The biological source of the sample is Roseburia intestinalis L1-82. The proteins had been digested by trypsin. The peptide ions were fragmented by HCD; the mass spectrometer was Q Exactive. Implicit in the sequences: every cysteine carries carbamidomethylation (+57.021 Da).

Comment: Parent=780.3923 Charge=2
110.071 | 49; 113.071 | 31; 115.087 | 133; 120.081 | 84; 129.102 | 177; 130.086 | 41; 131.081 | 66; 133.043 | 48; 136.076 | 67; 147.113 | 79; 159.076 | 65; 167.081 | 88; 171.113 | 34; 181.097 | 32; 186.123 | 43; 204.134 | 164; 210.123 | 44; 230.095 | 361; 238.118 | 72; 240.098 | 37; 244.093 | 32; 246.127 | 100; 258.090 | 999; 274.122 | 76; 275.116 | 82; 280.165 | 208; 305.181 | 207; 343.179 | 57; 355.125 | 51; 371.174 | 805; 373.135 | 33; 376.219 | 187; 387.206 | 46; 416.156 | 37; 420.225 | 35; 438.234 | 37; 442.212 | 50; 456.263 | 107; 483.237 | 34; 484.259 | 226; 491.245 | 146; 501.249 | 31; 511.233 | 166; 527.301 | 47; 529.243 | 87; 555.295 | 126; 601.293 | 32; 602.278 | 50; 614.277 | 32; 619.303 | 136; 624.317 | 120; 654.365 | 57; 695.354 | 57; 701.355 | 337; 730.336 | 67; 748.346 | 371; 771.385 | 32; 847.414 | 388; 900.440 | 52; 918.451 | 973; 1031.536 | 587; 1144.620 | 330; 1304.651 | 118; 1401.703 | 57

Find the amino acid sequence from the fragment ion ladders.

The precursor's neutral mass is 1558.770 Da, given m/z 780.3923 and charge 2+.

y ions, from the C-terminus, starting at water plus a proton (19.018):
y1 147.113: +128.095 = K
y2 204.134: +57.021 = G
y3 305.181: +101.047 = T
y4 376.219: +71.038 = A
y5 491.245: +115.026 = D
y6 619.303: +128.058 = Q
y7 748.346: +129.043 = E
y8 847.414: +99.068 = V
y9 918.451: +71.037 = A
y10 1031.536: +113.085 = L/I
y11 1144.620: +113.084 = L/I
y12 1304.651: +160.031 = C(+57.02)
y13 1401.703: +97.052 = P
Between the last y ion and the whole peptide (MH+): 158.07 = tentatively A + S, or G + T, order unknown

Reading the b ions from the N-terminus, with a proton (1.007) as the start:
b2 159.076: +158.069 = tentatively A + S, or G + T, order unknown
b4 416.156: +257.080 = tentatively C(+57.02) + P, order unknown
b5 529.243: +113.087 = L/I

Sequence with mass gaps: [gap 158.069]PCLLAVEQDATGK. L = Leu or Ile.

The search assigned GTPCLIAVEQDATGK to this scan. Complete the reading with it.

GT weighs 158.069, for the gap of 158.069.
Total: 1558.766 Da calculated, 1558.770 Da from the precursor.

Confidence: almost certain
Fragment ions:
- y1, 147.113
- y2, 204.134
- y3, 305.181
- y4, 376.219
- y5, 491.245
- y6, 619.303
- y7, 748.346
- y8, 847.414
- y9, 918.451
- y10, 1031.536
- y11, 1144.620
- y12, 1304.651
- y13, 1401.703
- y13²⁺, 701.355
- b2, 159.076
- b4, 416.156
- b5, 529.243
- y1-H2O, 129.102
- y1-NH3, 130.086
- y2-H2O, 186.123
- y6-H2O, 601.293
- y6-NH3, 602.278
- y7-H2O, 730.336
- y9-H2O, 900.440
- b3-H2O, 238.118
- b5-H2O, 511.233
- b6-H2O, 624.317
- b7-H2O, 695.354
- a2, 131.081
- a5, 501.249
- p-H2O²⁺, 771.385
- int(AV), 171.113
- int(PC-CO), 230.095
- int(QD), 244.093
- int(CL-CO), 246.127
- int(PC), 258.090
- int(CL), 274.122
- int(EQD-H2O), 355.125
- int(PCL), 371.174
- int(EQD), 373.135
- int(CLI), 387.206
- int(PCLI), 484.259
- int(PCLIA), 555.295
- int(PCLIAV), 654.365
- Imm-C(cam), 133.043